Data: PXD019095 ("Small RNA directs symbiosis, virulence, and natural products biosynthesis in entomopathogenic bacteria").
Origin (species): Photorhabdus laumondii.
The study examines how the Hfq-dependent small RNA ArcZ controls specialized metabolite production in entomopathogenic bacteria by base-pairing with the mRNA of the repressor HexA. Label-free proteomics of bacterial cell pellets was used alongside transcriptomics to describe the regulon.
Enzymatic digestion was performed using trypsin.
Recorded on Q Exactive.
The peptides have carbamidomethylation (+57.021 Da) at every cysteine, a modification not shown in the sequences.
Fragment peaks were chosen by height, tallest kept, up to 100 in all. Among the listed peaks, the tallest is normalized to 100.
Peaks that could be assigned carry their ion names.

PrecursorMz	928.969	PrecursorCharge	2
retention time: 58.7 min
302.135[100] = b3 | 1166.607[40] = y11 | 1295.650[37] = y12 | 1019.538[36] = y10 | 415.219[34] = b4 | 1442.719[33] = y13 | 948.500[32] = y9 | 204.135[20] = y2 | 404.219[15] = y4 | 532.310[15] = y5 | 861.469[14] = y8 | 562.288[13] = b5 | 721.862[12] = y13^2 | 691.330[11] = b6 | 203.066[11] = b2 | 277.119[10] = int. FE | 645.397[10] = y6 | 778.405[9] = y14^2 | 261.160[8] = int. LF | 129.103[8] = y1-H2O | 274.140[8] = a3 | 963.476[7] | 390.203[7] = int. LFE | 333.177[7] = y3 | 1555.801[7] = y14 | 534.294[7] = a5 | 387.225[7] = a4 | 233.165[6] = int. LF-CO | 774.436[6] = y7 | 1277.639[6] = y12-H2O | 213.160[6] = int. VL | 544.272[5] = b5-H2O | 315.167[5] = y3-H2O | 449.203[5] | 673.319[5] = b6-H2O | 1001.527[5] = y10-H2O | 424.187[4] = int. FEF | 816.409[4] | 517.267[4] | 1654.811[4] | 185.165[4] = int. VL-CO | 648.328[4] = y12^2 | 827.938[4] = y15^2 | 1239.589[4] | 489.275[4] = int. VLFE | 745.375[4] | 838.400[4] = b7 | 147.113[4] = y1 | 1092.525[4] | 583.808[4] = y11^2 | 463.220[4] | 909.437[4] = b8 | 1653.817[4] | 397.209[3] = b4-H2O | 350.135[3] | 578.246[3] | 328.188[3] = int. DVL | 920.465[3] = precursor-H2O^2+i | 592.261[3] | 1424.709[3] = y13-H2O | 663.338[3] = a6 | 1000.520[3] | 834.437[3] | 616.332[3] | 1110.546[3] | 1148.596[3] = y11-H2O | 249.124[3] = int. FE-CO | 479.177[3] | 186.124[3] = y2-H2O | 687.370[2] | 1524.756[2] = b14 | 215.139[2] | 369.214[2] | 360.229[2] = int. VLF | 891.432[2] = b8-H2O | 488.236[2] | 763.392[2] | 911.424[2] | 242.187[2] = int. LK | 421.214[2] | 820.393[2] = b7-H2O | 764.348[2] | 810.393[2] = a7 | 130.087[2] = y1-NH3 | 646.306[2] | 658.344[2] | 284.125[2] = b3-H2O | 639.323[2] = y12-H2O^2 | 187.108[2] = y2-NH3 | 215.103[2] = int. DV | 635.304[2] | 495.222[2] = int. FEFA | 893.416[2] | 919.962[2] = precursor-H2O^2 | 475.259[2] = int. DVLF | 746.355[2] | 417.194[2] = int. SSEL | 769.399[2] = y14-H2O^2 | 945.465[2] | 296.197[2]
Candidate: SDVLFEFASSELKAEGK
P(correct): 99%
Molecular formula: C83H129N19O29; Theoretical neutral mass: 1855.9204 Da; Explained intensity: 87%; Bond coverage: 15 of 16; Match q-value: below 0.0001; From protein: Outer membrane protein A (ompA, A0A6L9JDQ2); Precursor neutral mass: 1855.923 Da; Stretches of unproven order: S1-D2